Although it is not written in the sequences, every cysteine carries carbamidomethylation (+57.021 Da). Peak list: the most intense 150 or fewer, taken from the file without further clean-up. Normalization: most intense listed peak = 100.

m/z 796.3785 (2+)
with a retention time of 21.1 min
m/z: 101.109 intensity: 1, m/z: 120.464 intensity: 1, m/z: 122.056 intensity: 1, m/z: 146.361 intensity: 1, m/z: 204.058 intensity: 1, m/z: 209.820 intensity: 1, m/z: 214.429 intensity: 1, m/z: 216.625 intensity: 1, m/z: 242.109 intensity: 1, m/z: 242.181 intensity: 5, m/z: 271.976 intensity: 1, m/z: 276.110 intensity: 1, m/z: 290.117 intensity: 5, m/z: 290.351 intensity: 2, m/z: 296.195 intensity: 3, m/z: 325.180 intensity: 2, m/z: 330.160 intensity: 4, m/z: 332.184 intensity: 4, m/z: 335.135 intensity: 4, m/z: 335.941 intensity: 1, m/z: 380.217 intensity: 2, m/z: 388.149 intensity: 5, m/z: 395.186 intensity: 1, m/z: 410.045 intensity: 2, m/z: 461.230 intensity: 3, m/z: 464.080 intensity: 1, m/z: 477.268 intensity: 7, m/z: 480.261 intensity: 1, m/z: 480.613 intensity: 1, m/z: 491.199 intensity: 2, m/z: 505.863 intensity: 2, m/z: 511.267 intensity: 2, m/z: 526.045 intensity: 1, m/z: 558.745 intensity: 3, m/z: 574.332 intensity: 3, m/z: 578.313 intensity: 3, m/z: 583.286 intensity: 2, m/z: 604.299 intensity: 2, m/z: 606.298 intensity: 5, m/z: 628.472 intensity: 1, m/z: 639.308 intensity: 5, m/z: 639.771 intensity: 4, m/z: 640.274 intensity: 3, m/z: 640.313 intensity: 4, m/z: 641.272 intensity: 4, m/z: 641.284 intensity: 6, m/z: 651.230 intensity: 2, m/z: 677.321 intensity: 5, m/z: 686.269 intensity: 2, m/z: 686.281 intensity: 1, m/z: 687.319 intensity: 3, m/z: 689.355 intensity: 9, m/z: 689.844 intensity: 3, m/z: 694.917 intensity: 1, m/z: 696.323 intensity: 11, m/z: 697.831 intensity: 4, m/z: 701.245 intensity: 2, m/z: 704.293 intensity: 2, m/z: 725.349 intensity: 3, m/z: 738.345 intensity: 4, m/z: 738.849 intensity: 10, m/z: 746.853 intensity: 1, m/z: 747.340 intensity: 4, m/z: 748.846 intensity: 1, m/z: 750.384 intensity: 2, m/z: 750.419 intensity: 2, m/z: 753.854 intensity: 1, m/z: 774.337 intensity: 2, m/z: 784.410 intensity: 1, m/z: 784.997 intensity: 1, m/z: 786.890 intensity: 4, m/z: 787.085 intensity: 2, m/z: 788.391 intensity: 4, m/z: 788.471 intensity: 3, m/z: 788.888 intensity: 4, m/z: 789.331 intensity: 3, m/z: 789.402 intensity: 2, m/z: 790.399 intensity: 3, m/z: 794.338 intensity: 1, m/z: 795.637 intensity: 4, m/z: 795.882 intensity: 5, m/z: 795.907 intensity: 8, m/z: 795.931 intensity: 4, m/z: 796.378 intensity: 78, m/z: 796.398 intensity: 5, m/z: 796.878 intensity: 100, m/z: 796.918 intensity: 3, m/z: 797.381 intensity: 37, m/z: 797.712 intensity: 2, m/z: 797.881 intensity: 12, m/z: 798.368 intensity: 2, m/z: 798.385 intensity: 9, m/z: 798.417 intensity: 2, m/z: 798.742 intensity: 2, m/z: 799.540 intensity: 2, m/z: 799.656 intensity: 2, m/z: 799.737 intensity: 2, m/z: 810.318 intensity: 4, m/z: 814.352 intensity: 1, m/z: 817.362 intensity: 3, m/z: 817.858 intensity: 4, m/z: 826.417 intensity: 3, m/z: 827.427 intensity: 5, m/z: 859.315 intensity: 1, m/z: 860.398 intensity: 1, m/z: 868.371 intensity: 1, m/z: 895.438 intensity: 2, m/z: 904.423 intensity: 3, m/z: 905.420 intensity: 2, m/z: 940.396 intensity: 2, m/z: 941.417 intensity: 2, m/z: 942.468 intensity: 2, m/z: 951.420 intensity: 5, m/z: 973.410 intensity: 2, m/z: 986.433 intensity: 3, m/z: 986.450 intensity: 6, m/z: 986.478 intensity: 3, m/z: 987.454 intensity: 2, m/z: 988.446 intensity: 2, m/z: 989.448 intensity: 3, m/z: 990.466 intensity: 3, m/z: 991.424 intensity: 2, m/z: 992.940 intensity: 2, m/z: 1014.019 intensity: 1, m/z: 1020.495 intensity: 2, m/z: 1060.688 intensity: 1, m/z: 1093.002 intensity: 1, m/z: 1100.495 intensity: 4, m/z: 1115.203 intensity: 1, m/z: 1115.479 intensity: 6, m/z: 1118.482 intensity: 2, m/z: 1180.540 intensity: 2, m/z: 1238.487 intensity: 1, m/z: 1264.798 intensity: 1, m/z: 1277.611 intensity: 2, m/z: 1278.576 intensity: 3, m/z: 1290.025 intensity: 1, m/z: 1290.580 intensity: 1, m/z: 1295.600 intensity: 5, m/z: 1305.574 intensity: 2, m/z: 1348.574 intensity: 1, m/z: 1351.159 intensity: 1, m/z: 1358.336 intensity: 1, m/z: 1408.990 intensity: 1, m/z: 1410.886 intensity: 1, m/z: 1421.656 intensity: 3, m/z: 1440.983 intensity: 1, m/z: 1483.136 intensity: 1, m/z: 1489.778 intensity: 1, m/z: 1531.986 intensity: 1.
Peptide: VTLYECHSQGEIR, near certain
Modified residues: only the fixed ones
Formula: C67H106N20O23S
Calculated mass: 1590.7460 Da
Share of listed intensity explained: 51%
Protein match: Polycomb protein EED (EED, O75530)
Residues: 121-133
Organism: Homo sapiens
Measured neutral mass: 1590.742 Da
Stretches of unproven order: S8-Q9, G10-R13
Fragment assignments: 796.878 [p 2+ isotope]; 796.378 [p 2+]; 797.381 [p 2+ 2nd isotope]; 797.881 [p 2+ 3rd isotope]; 696.323 [y11 2+]; 689.355 [y6]; 477.268 [b4]; 1115.479 [y9]; 986.450 [y8]; 738.345 [y12-NH3 2+]; 1100.495 [b9-H2O]; 639.771 [y10 2+]; 296.195 [b3-H2O]; 687.319 [y11-H2O 2+]; 826.417 [y7]; 1278.576 [y10]; 640.274 [y10 2+ isotope]; 1118.482 [b9]; 987.454 [y8 isotope]; 746.853 [y12 2+]

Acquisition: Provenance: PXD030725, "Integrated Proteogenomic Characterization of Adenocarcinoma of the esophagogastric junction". Sampled organism(s): Homo sapiens. Experimental condition: material: esophagogastric junction tissue. The protein sample was treated with trypsin for digestion. Data acquired on autoflex.